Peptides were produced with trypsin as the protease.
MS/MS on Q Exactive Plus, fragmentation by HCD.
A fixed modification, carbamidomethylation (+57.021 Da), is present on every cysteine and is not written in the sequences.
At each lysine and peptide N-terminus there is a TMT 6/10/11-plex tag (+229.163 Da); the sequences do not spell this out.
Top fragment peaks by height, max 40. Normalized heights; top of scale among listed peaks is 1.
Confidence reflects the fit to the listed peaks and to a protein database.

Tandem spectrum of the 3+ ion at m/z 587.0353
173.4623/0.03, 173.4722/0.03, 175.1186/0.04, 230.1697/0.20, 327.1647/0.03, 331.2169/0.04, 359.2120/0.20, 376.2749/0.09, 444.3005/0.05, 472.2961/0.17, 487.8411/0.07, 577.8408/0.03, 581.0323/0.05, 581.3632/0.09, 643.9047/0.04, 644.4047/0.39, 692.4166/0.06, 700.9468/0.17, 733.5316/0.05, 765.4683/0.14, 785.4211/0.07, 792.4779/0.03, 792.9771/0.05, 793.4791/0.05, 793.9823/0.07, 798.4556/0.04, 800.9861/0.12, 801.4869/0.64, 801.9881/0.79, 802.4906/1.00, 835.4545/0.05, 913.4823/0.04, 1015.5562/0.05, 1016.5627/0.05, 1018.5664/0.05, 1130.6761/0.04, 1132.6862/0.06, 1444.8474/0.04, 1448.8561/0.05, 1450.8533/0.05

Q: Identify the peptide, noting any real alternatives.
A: ELPSEQIKK, very strong, 99%

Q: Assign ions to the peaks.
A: 644.40: y_7^2, 230.17: tag ion, 359.21: b_1, 472.30: b_2, 700.95: y_8^2, 581.36: p-17^3, 376.27: y_1, 487.84: y_4^2, 785.42: b_5, 692.42: b_8^2, 581.03: p-18^3, 444.30: a_2, 733.53: y_2, 331.22: a_1, 913.48: b_6

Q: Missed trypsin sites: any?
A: 1; cleavage was missed after K8.